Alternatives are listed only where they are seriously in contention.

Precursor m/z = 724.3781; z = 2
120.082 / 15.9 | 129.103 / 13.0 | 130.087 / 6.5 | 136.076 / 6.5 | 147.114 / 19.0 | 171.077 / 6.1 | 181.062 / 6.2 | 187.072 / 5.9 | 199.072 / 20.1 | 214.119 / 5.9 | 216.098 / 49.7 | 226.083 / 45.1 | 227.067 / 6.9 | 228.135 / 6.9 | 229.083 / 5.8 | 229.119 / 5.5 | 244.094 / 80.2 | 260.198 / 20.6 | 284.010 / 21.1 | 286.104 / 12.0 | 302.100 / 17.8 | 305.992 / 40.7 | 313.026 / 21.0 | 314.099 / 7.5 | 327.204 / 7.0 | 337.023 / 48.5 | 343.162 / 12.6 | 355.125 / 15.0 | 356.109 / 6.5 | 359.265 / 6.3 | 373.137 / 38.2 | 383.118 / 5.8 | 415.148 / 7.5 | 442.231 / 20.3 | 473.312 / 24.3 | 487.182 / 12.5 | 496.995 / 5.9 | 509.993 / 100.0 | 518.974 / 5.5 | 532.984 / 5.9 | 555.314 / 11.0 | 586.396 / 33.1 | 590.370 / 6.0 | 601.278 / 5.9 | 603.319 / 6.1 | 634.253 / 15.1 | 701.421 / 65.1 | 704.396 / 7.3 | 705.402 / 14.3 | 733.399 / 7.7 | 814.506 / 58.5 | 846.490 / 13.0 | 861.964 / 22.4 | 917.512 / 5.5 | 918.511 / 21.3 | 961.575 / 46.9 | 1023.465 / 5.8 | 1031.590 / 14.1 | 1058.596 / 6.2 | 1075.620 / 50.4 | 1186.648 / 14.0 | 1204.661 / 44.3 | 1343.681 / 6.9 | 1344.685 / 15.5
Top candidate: NEENFIDLNVLK, 99%
Calculated monoisotopic mass: 1446.7355 Da
Precursor error: +4.3 ppm
Taxon: Homo sapiens
Stretches of unproven order: N1-E2
Assignments: y1+ at 147.114, y2+ at 260.198, y3+ at 359.265, y4+ at 473.312, y5+ at 586.396, y6+ at 701.421, y7+ at 814.506, y8+ at 961.575, y9+ at 1075.620, y10+ at 1204.661, b2+ at 244.094, b3+ at 373.137, b4+ at 487.182, b5+ at 634.253, y1-H2O+ at 129.103, y1-NH3+ at 130.087, y9-NH3+ at 1058.596, y10-H2O+ at 1186.648, b2-H2O+ at 226.083, b2-NH3+ at 227.067, b3-H2O+ at 355.125, b3-NH3+ at 356.109, a2+ at 216.098, int NV at 214.119, int LN at 228.135, int ID at 229.119, int LNV at 327.204, int DLN at 343.162, int DLNV at 442.231, immonium F at 120.082

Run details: The sample analysed here came from Homo sapiens. Which fragmentation method? HCD.